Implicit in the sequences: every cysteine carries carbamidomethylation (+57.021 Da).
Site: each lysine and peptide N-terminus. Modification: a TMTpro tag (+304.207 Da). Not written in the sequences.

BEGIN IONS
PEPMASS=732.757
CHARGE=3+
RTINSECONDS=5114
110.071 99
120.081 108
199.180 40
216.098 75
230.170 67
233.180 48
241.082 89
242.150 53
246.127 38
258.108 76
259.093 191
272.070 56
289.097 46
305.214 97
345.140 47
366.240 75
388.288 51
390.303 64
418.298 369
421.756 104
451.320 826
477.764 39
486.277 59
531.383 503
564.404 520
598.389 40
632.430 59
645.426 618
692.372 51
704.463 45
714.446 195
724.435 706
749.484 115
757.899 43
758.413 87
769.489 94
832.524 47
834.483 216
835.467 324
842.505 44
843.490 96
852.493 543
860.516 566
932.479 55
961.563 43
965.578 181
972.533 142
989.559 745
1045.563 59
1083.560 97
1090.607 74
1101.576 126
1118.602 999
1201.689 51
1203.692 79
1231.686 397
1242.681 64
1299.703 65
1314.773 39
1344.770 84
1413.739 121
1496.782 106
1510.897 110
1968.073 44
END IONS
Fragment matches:
ion	m/z
y1+ +K	451.320
y2+ +L	564.404
y3+ +C	724.435
y4+ +Q	852.493
y5+ +I	965.578
b1+ +L	418.298
b2+ +I	531.383
b3+ +N	645.426
b5+ +SQ	860.516
b6+ +E	989.559
b7+ +E	1118.602
b8+ +L	1231.686
b9+ +I	1344.770
y4-H2O+	834.483
y4-NH3+	835.467
b4-H2O+	714.446
b5-H2O+	842.505
b5-NH3+	843.490
b6-NH3+	972.533
b7-NH3+	1101.576
a1+	390.303
a5+	832.524
a6+	961.563
a7+	1090.607
a8+	1203.692
int(SQ)	216.098
int(EE-H2O)	241.082
int(IQ)	242.150
int(QE)	258.108
int(EE)	259.093
int(QC)	289.097
int(SQE)	345.140
intact tag	305.214
Suggested sequence: LINSQEELIQCLK
Est. probability: 0.99
PTMs: only the fixed ones | Elemental formula: C84[13C]14H168N20[15N]4O29S | Monoisotopic mass: 2195.2481 Da | Intensity explained: 81% | Backbone bonds with an ion: 11 of 12 | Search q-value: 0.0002 | Source protein: Kinesin-like protein KIF21B (Kif21b, F1M5N7) | Protein positions: 193-205 | Protein's organism: Rattus norvegicus

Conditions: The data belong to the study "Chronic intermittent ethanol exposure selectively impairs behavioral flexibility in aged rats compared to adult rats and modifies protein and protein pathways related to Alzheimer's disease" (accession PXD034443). The sample comes from Rattus norvegicus. Recorded for this sample: material: hippocampus; time: aged (70 weeks old at start); tmt mix: ethanol gavage and water gavage rats; fraction: 7. enzyme=trypsin. Tandem mass spectra were obtained on Q Exactive HF.